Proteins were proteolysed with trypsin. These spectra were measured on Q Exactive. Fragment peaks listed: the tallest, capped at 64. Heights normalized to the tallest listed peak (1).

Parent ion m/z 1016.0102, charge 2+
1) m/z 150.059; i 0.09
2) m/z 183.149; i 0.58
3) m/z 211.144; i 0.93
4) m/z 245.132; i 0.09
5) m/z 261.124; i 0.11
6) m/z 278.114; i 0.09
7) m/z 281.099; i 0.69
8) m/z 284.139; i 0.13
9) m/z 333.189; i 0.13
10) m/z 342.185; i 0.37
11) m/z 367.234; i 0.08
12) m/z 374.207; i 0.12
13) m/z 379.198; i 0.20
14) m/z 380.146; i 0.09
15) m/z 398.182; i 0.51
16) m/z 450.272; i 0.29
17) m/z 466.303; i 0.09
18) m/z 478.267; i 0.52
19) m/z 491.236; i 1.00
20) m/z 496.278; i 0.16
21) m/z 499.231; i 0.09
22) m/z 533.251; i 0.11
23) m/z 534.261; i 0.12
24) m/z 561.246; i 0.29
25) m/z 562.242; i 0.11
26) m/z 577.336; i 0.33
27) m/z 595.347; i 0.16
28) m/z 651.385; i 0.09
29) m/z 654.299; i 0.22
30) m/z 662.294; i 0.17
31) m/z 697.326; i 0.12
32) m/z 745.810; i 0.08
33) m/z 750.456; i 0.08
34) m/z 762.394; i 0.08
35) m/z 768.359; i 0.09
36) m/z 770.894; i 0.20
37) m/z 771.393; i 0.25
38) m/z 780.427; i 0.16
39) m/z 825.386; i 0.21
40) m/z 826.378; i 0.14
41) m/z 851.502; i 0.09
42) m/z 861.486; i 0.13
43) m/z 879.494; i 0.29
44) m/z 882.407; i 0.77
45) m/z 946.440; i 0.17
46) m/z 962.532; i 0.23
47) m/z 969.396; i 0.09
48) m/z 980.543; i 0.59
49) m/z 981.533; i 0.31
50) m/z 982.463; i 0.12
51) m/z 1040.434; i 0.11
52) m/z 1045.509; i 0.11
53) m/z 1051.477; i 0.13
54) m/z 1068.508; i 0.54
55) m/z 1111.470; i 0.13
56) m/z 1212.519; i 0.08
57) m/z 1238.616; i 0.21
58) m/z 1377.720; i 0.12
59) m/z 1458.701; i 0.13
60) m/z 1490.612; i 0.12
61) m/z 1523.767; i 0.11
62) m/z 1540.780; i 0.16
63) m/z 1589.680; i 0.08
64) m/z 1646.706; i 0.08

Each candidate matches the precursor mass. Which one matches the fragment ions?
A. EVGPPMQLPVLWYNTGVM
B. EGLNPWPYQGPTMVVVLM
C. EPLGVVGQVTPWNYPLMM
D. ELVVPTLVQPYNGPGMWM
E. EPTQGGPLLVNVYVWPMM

C, peptide EPLGVVGQVTPWNYPLMM.

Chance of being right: 99%
Explained peaks:
y4	491.236
y2	281.099
b10	980.543
b5-H2O	478.267
internal PWN	398.182
internal PLM	342.185
b6-H2O	577.336
b10 13C	981.533
internal PWNY	561.246
b9	879.494
internal PWNYPL	771.393
b10-H2O	962.532
y5	654.299
b4-H2O	379.198
b8	780.427
b14	1540.780
b6	595.347
b5	496.278
b9-H2O	861.486
y8	1051.477
b13	1377.720
internal YPL	374.207
internal PWNY 13C	562.242
b14-NH3	1523.767
internal TPWN	499.231
internal PLGVV	466.303
y1	150.059
a9	851.502
internal PLGV	367.234